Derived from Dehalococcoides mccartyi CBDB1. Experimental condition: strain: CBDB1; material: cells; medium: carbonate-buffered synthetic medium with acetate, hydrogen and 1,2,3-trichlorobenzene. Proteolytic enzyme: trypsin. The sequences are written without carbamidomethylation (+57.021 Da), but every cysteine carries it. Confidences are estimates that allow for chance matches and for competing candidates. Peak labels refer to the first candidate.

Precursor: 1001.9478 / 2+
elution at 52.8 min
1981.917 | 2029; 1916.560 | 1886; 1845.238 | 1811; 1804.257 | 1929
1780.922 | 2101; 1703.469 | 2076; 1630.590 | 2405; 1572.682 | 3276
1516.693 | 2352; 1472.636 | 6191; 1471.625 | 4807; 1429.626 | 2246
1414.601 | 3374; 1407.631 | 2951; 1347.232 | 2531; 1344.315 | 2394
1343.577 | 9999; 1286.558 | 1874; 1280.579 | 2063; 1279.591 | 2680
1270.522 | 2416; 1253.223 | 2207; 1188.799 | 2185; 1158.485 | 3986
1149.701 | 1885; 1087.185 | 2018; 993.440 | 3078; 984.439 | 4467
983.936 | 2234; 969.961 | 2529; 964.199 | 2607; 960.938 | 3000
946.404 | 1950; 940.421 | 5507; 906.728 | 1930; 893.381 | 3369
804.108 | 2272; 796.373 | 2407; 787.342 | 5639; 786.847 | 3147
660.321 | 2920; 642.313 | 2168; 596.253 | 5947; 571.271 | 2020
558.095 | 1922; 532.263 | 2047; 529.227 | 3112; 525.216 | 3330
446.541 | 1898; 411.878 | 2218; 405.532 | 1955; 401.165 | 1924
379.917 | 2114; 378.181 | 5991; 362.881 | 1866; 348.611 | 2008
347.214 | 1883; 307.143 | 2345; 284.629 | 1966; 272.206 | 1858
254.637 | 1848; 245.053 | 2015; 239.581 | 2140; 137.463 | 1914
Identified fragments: 307.143 y2; 378.181 y3; 525.216 y4; 532.263 b5; 571.271 b6-H2O; 596.253 y5; 642.313 b7-H2O; 660.321 b7; 786.847 y15^2; 787.342 y15^2 isotope; 796.373 y7; 893.381 y17-NH3^2; 940.421 y9; 993.440 p-NH3^2; 1158.485 y10; 1286.558 y11; 1343.577 y12; 1407.631 b14; 1414.601 y13; 1471.625 y14; 1472.636 y14 isotope; 1572.682 y15
Peptide candidates: {"ISTETGAGQW[+31.9898]GSSLAM[+15.9949]ACK": "90%"}
Modifications: dioxidation on W10 and oxidation on M16; Precursor error: +1.9 ppm; Matched intensity: 48%; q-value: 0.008; Protein match: Tryptophan synthase beta chain (trpB, A0A916KMM8); Location: 131-149; Protein's organism: Dehalococcoides mccartyi